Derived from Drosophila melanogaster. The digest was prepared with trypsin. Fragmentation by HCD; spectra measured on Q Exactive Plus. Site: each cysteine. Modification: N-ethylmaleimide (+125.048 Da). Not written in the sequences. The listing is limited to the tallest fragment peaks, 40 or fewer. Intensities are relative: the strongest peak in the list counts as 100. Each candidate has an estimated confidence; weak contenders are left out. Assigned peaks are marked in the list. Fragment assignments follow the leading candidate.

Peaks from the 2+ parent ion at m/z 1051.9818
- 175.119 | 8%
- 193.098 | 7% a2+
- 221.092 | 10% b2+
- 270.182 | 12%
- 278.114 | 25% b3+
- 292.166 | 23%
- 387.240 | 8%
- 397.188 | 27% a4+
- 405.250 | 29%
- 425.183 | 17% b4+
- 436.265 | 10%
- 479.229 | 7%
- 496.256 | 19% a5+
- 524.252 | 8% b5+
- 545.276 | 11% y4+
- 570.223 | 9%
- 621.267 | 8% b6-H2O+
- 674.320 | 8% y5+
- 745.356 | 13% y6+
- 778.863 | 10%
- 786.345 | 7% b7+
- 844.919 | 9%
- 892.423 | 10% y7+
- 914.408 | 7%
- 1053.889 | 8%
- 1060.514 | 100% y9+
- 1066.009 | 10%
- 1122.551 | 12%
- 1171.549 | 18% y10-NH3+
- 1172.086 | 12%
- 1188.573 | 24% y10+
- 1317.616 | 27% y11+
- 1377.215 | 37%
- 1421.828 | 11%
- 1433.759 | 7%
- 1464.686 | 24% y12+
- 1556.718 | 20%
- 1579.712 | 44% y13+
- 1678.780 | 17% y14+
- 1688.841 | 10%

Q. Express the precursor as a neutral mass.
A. Evaluating 2 × (m/z − 1.00728) gives 2101.949 Da.

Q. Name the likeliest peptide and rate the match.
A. GYGFVDFEQPAFAECAVK [0.99]

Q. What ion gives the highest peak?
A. m/z 1060.514 is assigned as y9+, that is, the last 9 residues (PAFAECAVK), charge 1+.

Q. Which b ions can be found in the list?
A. b2, b3, b4, b5 and b7.

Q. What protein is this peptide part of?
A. Protein alan shepard (shep, Q8MSV2), residues 285 to 302.